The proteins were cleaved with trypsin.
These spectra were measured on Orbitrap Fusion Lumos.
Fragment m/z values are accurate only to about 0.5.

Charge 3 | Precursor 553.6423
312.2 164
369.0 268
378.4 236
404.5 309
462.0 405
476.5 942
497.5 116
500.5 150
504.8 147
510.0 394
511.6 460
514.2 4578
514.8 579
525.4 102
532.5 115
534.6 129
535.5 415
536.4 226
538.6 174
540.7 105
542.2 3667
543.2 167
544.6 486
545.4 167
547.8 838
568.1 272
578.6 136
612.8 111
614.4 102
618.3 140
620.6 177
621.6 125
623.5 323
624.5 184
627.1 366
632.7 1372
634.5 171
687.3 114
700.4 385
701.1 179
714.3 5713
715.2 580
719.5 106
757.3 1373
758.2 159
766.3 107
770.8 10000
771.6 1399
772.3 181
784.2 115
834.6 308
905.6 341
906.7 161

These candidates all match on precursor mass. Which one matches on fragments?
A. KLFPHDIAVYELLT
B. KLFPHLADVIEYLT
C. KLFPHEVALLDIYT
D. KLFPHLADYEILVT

Select B (KLFPHLADVIEYLT).

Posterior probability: 99%
Ions assigned: 369.0 is b6^2+, 404.5 is b7^2+, 462.0 is b8^2+, 511.6 is b9^2+, 568.1 is b10^2+, 632.7 is b11^2+, 714.3 is b12^2+, 476.5 is b12^3+, 770.8 is b13^2+, 514.2 is b13^3+, 627.1 is y11-H2O^2+, 700.4 is y12-H2O^2+, 757.3 is y13-H2O^2+, 547.8 is p-H2O^3+